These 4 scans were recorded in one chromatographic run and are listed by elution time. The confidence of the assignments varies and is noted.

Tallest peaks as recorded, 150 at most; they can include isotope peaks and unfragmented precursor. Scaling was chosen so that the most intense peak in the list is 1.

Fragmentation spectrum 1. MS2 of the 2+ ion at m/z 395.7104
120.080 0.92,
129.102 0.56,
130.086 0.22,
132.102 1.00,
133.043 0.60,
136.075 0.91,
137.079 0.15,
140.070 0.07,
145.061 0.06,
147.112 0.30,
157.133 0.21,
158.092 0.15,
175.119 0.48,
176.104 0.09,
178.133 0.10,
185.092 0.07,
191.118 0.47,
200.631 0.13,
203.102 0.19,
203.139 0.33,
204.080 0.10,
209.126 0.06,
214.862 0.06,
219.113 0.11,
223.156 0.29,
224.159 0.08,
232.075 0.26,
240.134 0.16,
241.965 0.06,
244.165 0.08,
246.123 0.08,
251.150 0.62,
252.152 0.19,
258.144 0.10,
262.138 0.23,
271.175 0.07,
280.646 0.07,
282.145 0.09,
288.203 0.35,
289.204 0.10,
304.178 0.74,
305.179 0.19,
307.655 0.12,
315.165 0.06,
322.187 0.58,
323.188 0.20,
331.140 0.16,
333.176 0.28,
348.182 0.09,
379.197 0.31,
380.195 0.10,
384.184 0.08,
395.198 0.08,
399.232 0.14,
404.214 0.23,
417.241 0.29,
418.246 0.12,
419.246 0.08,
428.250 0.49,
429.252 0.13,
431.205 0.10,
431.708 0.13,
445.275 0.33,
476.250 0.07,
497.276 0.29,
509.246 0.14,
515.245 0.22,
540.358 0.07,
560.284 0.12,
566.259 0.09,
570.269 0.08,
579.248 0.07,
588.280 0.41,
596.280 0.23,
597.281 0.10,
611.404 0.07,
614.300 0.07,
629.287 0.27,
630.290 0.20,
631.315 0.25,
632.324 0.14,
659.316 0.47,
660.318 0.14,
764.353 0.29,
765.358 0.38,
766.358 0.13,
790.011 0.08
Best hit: KEGIC[+57.0215]AI
Reliability: 0.45
Other contenders: KEGIC[+57.0215]AL (confidence 0.45)
The sequence fits with Ile and with Leu.
Fragment matches (best match): y1 132.102 | imm C(cam) 133.043 | y2 203.139 | b2-H2O 240.134 | b2 258.144 | b3 315.165 | b4 428.250 | b4 isotope 429.252 | y4 476.250 | a5 560.284 | b5-H2O 570.269 | b5 588.280 | b6 659.316 | b6 isotope 660.318

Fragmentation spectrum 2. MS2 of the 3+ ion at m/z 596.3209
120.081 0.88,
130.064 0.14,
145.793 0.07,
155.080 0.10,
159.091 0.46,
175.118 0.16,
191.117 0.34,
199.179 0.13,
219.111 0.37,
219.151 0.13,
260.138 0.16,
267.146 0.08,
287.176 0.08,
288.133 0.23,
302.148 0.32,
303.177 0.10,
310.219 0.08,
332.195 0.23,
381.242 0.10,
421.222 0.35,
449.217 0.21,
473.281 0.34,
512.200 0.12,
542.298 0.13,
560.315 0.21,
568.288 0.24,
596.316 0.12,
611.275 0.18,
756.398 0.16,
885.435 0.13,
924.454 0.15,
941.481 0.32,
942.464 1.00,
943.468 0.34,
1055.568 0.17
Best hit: FALITWIGEN[-17.0265]VSGLQR
Reliability: 0.75
Other contenders: something unlisted (confidence 0.25)
Fragment matches: imm F 120.081 | imm W 159.091 | y1 175.118 | a2 191.117 | b2 219.111 | int TW-CO 260.138 | int TW 288.133 | y2 303.177 | b3 332.195 | y4 473.281 | y5-H2O 542.298 | y5 560.315 | parent+++ 596.316 | y7 756.398 | y8 885.435 | y9-H2O 924.454 | y9 942.464 | y9 isotope 943.468

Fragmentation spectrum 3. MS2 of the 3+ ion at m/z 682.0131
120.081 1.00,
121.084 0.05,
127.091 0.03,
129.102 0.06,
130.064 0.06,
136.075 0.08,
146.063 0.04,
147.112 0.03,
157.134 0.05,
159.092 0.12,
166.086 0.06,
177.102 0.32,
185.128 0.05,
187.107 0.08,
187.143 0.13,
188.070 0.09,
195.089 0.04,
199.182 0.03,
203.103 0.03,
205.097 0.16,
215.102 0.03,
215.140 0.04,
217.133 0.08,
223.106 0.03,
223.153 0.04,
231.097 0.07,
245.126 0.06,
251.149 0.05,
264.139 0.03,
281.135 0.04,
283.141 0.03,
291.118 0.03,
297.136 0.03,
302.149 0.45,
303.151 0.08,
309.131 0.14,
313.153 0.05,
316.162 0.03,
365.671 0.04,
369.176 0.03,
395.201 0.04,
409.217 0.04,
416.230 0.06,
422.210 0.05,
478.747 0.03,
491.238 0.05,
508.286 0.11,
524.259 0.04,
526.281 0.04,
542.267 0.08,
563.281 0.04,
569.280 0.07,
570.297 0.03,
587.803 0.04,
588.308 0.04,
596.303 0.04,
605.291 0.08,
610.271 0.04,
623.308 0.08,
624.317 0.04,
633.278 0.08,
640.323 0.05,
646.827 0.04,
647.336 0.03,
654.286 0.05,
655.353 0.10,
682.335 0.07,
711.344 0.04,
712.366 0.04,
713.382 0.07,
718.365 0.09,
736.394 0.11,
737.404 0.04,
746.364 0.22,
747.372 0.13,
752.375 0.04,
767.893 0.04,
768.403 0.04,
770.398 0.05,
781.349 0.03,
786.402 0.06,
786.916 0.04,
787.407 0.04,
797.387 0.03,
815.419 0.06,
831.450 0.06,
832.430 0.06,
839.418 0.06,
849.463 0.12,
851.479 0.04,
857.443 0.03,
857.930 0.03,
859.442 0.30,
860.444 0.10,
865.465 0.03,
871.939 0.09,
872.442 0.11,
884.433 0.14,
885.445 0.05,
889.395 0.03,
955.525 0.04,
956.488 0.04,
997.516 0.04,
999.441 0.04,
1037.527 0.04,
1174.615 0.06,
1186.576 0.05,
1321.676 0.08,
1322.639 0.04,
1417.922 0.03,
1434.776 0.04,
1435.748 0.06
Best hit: GFFGSHLLPFAFLHGNPW
Reliability: 0.99
Formula: C103H134N24O21 | Calculated monoisotopic mass: 2043.0155 Da | Share of listed intensity explained: 51% | Order taken from the database: G1-F2, F3-H6, F10-A11, G15-N16, P17-W18
Fragment matches: imm F 120.081 | imm F isotope 121.084 | imm W 159.092 | a2 177.102 | int HG 195.089 | b2 205.097 | int PF-CO 217.133 | int HL-CO 223.153 | int PF 245.126 | int HL 251.149 | y2 302.149 | y2 isotope 303.151 | int HGN 309.131 | int PFA 316.162 | int GSHL 395.201 | b9++ 478.747 | b11++ 587.803 | b11++ isotope 588.308 | y5 610.271 | b6 633.278 | a7 718.365 | b7 746.364 | b7 isotope 747.372 | b14++ 786.402 | a8 831.450 | b8 859.442 | b8 isotope 860.444 | b16++ 871.939 | b16++ isotope 872.442 | b9 956.488 | b11 1174.615 | b12 1321.676 | b13 1434.776

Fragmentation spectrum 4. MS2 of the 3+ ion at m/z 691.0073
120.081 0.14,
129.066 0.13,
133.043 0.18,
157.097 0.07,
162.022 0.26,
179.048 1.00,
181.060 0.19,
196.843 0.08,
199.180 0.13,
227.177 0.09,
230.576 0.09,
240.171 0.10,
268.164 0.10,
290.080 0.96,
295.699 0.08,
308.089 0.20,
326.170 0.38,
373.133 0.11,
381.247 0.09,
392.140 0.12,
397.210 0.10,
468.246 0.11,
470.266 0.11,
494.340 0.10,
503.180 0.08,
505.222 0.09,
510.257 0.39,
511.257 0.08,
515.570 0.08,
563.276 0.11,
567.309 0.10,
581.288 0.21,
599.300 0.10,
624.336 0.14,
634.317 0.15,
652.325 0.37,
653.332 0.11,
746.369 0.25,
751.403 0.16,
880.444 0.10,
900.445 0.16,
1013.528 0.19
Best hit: LLQDEFPGIPSPLDAAVEC[+57.0215]
Reliability: 0.90
Formula: C92H143N21O31S | Calculated monoisotopic mass: 2069.9980 Da | Share of listed intensity explained: 65% | Order taken from the database: Q3-D4, P7-G8, P10-V17
Fragment matches: imm F 120.081 | imm C(cam) 133.043 | y1 179.048 | a2 199.180 | b2 227.177 | int PGI 268.164 | y2-H2O 290.080 | y2 308.089 | int PLD 326.170 | int QDE 373.133 | int PLDA 397.210 | int PLDAA 468.246 | b4 470.266 | int PSPLD 510.257 | int PSPLD isotope 511.257 | int PLDAAV 567.309 | b5-H2O 581.288 | b5 599.300 | b6 746.369 | b8 900.445 | b9 1013.528

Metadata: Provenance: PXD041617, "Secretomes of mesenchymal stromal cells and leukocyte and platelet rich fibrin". The specimen is from Homo sapiens. Experimental condition: material: L-PRF conditioned medium; extract: conditioned medium, 3 kDa ultrafiltration. Enzyme used for proteolysis: trypsin. The instrument was LTQ Orbitrap Elite, and the fragmentation method was HCD.